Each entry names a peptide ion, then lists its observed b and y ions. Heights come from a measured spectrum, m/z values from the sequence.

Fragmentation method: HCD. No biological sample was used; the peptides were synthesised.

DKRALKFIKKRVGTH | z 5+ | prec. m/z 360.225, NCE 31
(156.077,0.91) <y1>; (200.619,0.06) <b3²⁺>; (233.142,0.01) <y6³⁺>; (236.137,0.01) <b4²⁺>; (244.129,0.01) <b2>;
(257.124,0.06) <y2>; (275.840,0.05) <y7³⁺>; (285.161,0.07) <y5²⁺>; (287.176,0.05) <b7³⁺>; (292.679,0.05) <b5²⁺>;
(313.535,0.08) <y8³⁺>; (314.146,0.08) <y3>; (349.209,0.70) <y6²⁺>; (356.727,0.26) <b6²⁺>; (362.557,0.16) <y9³⁺>;
(367.569,0.02) <b9³⁺>; (405.256,0.19) <y10³⁺>; (413.256,1.00) <y7²⁺>; (430.261,0.22) <b7²⁺>; (442.950,0.03) <y11³⁺>;
(466.630,0.06) <y12³⁺>; (469.798,0.31) <y8²⁺>; (471.267,0.05) <b4>; (486.803,0.03) <b8²⁺>; (495.324,0.02) <b12³⁺>;
(543.333,0.29) <y9²⁺>; (561.362,0.04) <y14³⁺>; (569.315,0.11) <y5>; (584.352,0.11) <b5>; (607.380,0.07) <y10²⁺>;
(697.410,0.23) <y6>; (712.446,0.09) <b6>; (825.505,0.10) <y7>; (859.515,0.02) <b7>

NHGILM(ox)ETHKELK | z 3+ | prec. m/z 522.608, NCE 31
(147.113,0.56) <y1>; (252.109,0.94) <b2>; (260.197,0.55) <y2>; (309.131,0.14) <b3>; (327.700,0.06) <y5²⁺>;
(378.224,0.23) <y6²⁺>; (389.239,0.10) <y3>; (422.215,0.25) <b4>; (456.716,0.05) <b8²⁺>; (516.263,0.22) <y8²⁺>;
(535.299,0.17) <b5>; (572.805,0.22) <y9²⁺>; (589.293,0.13) <b10²⁺>; (629.347,0.12) <y10²⁺>; (654.393,0.09) <y5>;
(657.858,1.00) <y11²⁺>; (682.334,0.22) <b6>; (710.356,0.20) <b12²⁺>; (726.387,0.09) <y12²⁺>; (755.441,0.11) <y6>;
(884.484,0.08) <y7>; (1031.519,0.06) <y8>

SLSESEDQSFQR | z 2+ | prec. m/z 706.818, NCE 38
(175.119,0.41) <y1>; (201.123,0.55) <b2>; (288.155,0.15) <b3>; (303.178,0.15) <y2>; (417.198,0.03) <b4>;
(450.246,0.17) <y3>; (537.278,0.41) <y4>; (665.337,0.81) <y5>; (780.363,0.51) <y6>; (909.406,0.34) <y7>;
(996.438,1.00) <y8>; (1125.481,0.21) <y9>; (1212.513,0.85) <y10>

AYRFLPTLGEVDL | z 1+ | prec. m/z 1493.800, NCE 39
(235.108,0.74) <b2>; (346.197,0.06) <y3>; (391.209,1.00) <b3>; (475.240,0.05) <y4>; (538.277,0.34) <b4>;
(651.361,0.22) <b5>; (843.446,0.13) <y8>; (1148.610,0.27) <b10>; (1247.678,0.06) <b11>; (1362.705,0.53) <b12>

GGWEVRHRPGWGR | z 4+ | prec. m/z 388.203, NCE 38
(115.050,0.13) <b2>; (175.119,1.00) <y1>; (232.140,0.10) <y2>; (286.651,0.13) <y5²⁺>; (364.701,0.05) <y6²⁺>;
(374.213,0.42) <y9³⁺>; (417.227,0.48) <y10³⁺>; (418.220,0.09) <y3>; (433.231,0.26) <y7²⁺>; (475.241,0.18) <y4>;
(479.253,0.23) <y11³⁺>; (498.260,0.07) <y12³⁺>; (511.281,0.04) <y8²⁺>; (538.281,0.05) <b9²⁺>; (560.815,0.04) <y9²⁺>;
(572.294,0.56) <y5>; (625.337,0.04) <y10²⁺>

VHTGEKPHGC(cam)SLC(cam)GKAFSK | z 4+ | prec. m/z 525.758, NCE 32
(147.113,0.23) <y1>; (234.145,0.11) <y2>; (237.135,0.61) <b2>; (333.176,0.10) <y9³⁺>; (338.182,0.09) <b3>;
(526.262,1.00) <y14³⁺>; (588.284,0.11) <y16³⁺>; (621.966,0.82) <y17³⁺>; (637.367,0.19) <y6>; (652.314,0.12) <b12²⁺>;
(676.316,0.14) <y12²⁺>; (724.842,0.18) <y13²⁺>; (797.397,0.18) <y7>; (881.922,0.09) <y16²⁺>

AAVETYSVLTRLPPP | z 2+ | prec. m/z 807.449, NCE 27
(116.071,0.04) <y1>; (213.123,0.27) <y2>; (242.150,0.07) <b3>; (310.176,1.00) <y3>; (423.260,0.05) <y4>;
(579.361,0.05) <y5>; (635.304,0.04) <b6>; (680.409,0.10) <y6>; (749.917,0.06) <b14²⁺>; (793.493,0.15) <y7>;
(979.594,0.17) <y9>; (1142.657,0.09) <y10>; (1191.637,0.13) <b11>; (1243.704,0.09) <y11>; (1304.721,0.81) <b12>;
(1401.774,0.06) <b13>